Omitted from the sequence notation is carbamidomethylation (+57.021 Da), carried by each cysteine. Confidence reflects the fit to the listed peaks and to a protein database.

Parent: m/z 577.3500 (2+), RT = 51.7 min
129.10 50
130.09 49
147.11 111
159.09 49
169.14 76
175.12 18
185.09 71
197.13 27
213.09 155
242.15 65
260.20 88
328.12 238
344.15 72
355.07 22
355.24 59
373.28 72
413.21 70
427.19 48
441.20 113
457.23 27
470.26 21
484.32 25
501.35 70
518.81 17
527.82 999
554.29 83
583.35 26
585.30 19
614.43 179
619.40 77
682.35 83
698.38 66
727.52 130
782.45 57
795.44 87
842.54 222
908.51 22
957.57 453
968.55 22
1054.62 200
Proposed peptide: VPDDILQLLK (confidence 99%)
Modifications: none; Chemical formula: C53H92N12O16; Error: +8.7 ppm; Cleavages seen: 9 of 9; Order taken from the database: none
Fragment matches:
147.11 → y1
260.20 → y2
373.28 → y3
501.35 → y4
614.43 → y5
727.52 → y6
842.54 → y7
957.57 → y8
1054.62 → y9
527.82 → y9^2
197.13 → b2
427.19 → b4
129.10 → y1-H2O
130.09 → y1-NH3
518.81 → y9-H2O^2
169.14 → a2
185.09 → internal PD-CO
213.09 → internal PD
242.15 → internal LQ
328.12 → internal PDD
344.15 → internal DDI
355.24 → internal ILQ
441.20 → internal PDDI
457.23 → internal DDIL
470.26 → internal DILQ
554.29 → internal PDDIL
682.35 → internal PDDILQ

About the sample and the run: The sample comes from Homo sapiens. Peptides were fragmented with HCD.